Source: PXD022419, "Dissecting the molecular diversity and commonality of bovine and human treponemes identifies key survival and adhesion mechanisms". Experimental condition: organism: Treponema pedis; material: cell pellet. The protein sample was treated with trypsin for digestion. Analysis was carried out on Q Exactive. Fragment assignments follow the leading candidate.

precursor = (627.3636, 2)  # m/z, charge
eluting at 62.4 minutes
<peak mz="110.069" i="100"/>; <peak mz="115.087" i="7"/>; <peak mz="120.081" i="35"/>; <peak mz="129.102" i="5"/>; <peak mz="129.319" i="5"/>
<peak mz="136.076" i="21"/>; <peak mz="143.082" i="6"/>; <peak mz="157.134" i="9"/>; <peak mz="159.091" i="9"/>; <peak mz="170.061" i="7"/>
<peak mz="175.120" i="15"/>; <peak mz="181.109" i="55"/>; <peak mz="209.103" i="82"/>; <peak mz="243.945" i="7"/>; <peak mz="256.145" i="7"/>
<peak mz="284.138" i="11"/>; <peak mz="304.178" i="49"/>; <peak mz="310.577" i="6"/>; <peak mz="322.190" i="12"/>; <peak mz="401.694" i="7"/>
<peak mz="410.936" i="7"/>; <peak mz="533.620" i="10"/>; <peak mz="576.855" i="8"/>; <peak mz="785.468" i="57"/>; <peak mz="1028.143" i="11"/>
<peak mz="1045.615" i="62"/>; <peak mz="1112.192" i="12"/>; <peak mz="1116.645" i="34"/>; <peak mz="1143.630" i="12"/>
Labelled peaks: 175.120 y1 +R, 785.468 y6, 1045.615 y8 +LF, 1116.645 y9 +A, 209.103 b2 +HA, 322.190 b3 +L, 304.178 b3-H2O, 181.109 a2, 256.145 internal PW-CO, 284.138 internal PW, 110.069 imm(H), 120.081 imm(F), 159.091 imm(W)
Call: HALFPWLTLR (0.99)
Monoisotopic mass: 1252.7081 Da | Share of listed intensity explained: 79% | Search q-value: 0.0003 | Protein match: ABC transporter (TPE_0936, S5ZLH7) | Precursor neutral mass: 1252.713 Da | Order not fixed by the main ion series: P5-L9